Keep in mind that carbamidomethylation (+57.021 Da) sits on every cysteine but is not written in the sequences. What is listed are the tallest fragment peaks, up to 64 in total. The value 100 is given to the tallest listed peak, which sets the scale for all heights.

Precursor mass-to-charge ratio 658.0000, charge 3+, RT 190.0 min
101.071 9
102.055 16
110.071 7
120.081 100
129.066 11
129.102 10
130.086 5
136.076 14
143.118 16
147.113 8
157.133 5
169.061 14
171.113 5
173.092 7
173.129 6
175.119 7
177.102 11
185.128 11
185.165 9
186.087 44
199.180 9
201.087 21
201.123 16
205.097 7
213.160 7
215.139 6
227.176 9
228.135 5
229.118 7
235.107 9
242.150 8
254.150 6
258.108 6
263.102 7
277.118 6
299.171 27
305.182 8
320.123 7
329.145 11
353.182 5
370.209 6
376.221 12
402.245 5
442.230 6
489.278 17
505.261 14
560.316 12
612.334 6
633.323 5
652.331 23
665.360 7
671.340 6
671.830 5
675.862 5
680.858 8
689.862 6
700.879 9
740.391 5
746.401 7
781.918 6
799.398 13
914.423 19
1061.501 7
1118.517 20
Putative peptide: GQLLAEQLGFDFFEASAK as its M+1 isotope, 90%
Monoisotopic mass: 1969.9785 Da; Taxon: Homo sapiens; Observed mass: 1970.978 Da (M+1 peak)
Ion assignments: 101.071: imm Q, 102.055: imm E, 120.081: imm F, 129.102: y1-H2O, 130.086: y1-NH3, 143.118: internal-LG-CO, 147.113: y1, 157.133: internal-LA-CO, 169.061: b2-NH3, 171.113: internal-LG, 173.092: internal-AE-CO, 177.102: internal-GF-CO, 185.128: internal-LA, 186.087: b2, 199.180: internal-LL-CO, 201.087: internal-AE, 201.123: y2-NH3, 205.097: internal-GF, 227.176: internal-LL, 235.107: internal-FD-CO, 242.150: internal-QL, 258.108: internal-EQ, 263.102: internal-FD, 277.118: internal-FE, 299.171: b3, 305.182: y3, 320.123: internal-GFD, 329.145: internal-AEQ, 376.221: y4, 442.230: internal-LAEQ, 505.261: y5, 612.334: b6, 652.331: y6, 740.391: b7, 799.398: y7, 914.423: y8, 1061.501: y9, 1118.517: y10

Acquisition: Organism of origin: Homo sapiens. Sample details: material: prostate tissue, FFPE radical prostatectomy; method: Super-SILAC spike-in standard, Q Exactive; extract: whole cell protein extract, FASP digest, SAX fractionation. Protein digestion was performed with trypsin. Fragmentation used: HCD.